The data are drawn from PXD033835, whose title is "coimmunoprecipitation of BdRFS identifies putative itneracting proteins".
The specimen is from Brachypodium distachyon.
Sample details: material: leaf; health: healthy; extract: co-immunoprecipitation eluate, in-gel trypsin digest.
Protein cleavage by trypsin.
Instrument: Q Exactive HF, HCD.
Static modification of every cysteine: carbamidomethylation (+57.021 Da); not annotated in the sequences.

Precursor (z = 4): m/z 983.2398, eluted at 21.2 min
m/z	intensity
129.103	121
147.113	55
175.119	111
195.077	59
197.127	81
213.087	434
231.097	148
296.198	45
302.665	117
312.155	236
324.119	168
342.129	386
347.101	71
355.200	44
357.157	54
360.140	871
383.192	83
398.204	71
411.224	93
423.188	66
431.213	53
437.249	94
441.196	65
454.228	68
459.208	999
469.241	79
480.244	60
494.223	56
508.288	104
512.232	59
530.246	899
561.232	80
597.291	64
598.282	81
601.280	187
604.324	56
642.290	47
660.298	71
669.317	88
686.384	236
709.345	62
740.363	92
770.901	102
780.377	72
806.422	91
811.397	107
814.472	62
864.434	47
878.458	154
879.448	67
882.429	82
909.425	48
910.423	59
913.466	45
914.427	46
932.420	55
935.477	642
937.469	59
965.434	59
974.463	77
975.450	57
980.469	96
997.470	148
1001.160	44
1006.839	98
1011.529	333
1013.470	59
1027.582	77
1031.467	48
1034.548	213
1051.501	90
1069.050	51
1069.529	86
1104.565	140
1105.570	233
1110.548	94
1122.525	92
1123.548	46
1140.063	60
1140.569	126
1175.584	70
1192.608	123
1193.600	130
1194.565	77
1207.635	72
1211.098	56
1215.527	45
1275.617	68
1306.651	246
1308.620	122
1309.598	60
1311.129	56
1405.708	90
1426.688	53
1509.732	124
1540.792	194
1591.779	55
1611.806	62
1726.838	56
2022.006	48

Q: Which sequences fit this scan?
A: (+42.01)-STEVAAPDVPATQAEAAAADPVVDAPEATDAAAKPAKENK
Reliability: high

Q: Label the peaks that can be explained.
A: [(129.103, "y1-H2O"), (147.113, "y1"), (197.127, "internal-VP"), (213.087, "b2-H2O"), (231.097, "b2"), (296.198, "internal-PVV"), (312.155, "internal-PDV"), (342.129, "b3-H2O"), (360.140, "b3"), (383.192, "internal-APDV"), (398.204, "internal-PATQ"), (411.224, "internal-DPVV"), (431.213, "a4"), (441.196, "b4-H2O"), (459.208, "b4"), (469.241, "internal-PATQA"), (480.244, "internal-PDVPA"), (512.232, "b5-H2O"), (530.246, "b5"), (598.282, "internal-PATQAE"), (601.280, "b6"), (686.384, "y6"), (770.901, "y15++"), (806.422, "y16++"), (814.472, "y7"), (913.466, "y18++"), (1006.839, "y31+++"), (1011.529, "y20++"), (1027.582, "y10"), (1069.050, "y21++"), (1104.565, "y22++"), (1110.548, "y34+++"), (1140.063, "y23++"), (1140.569, "y23++ M+1"), (1175.584, "y24++"), (1211.098, "y25++"), (1275.617, "y26++"), (1509.732, "b15"), (1540.792, "y15"), (1611.806, "y16"), (1726.838, "y17")]

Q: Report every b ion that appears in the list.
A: b2, b3, b4, b5, b6 and b15.

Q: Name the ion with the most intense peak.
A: The peak at m/z 459.208 is b4: the first 4 residues (STEV), charge 1+.